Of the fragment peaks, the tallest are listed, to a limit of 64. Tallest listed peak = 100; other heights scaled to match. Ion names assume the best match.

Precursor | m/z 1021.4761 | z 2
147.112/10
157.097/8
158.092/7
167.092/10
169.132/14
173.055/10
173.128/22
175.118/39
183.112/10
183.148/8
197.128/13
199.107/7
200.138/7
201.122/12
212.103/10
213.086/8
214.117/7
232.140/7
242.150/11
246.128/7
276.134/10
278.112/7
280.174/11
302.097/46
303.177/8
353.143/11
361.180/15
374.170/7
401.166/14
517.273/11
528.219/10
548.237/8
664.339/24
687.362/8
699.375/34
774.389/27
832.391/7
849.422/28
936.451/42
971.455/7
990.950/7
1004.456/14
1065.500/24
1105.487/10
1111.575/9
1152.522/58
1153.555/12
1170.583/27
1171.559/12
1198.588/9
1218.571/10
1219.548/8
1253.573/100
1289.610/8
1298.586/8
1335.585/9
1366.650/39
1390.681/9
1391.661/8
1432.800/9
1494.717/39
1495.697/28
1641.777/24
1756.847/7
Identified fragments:
m/z 157.097: internal GV
m/z 158.092: y1-NH3
m/z 173.055: b2
m/z 175.118: y1
m/z 242.150: internal QL
m/z 276.134: internal FQ
m/z 302.097: b3
m/z 361.180: y2
m/z 401.166: b4
m/z 517.273: y4
m/z 548.237: b5
m/z 664.339: y5
m/z 774.389: y6-H2O
m/z 832.391: y7-NH3
m/z 849.422: y7
m/z 936.451: y8
m/z 1065.500: y9
m/z 1152.522: y10
m/z 1253.573: y11
m/z 1366.650: y12
m/z 1494.717: y13
m/z 1641.777: y14
Candidates, best first:
1. GDEVFQLTSESGQFGVE[Carbamidomethyl]R, probability 75%
2. something unlisted, probability 25%
Measured neutral mass: 2040.938 Da

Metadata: Sample species: Phaeodactylum tricornutum. The sample: material: cells. Protease: trypsin. The data come from Q Exactive Plus.